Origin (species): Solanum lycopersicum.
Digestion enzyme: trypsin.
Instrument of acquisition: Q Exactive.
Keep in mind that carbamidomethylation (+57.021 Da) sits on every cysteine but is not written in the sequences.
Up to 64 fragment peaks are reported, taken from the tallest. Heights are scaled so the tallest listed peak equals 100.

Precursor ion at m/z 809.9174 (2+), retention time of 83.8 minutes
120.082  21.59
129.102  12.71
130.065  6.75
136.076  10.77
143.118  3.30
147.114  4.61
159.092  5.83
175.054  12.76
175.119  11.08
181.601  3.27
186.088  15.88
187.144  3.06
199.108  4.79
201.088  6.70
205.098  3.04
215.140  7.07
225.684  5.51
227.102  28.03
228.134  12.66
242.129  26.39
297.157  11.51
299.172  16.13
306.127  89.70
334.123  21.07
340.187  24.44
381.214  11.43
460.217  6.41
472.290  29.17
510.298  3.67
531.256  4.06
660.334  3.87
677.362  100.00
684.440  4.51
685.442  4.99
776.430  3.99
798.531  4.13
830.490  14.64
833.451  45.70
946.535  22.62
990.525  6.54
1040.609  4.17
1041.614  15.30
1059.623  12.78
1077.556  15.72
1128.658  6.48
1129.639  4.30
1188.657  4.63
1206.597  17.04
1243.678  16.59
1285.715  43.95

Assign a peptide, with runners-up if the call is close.
M[Oxidation]WPELIGVPAQYAK (99%)

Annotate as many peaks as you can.
y6 677.362
a2 306.127
y8 833.451
y12 1285.715
internal-PE 227.102
internal-PEL 340.187
y9 946.535
b2 334.123
y10 1059.623
y1-H2O 129.102
internal-PAQ 297.157
y3 381.214
Y immonium 136.076
internal-PAQY 460.217
W immonium 159.092
internal-PE-CO 199.108
y11 1188.657
y1 147.114
internal-PAQYA 531.256
y7 776.430
y6-NH3 660.334

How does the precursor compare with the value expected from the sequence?
Theory gives m/z 809.9185; the error is then -1.4 ppm.

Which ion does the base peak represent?
Peak at m/z 677.362, assigned y6: the last 6 residues (PAQYAK), charge 1+.

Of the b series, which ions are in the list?
b2.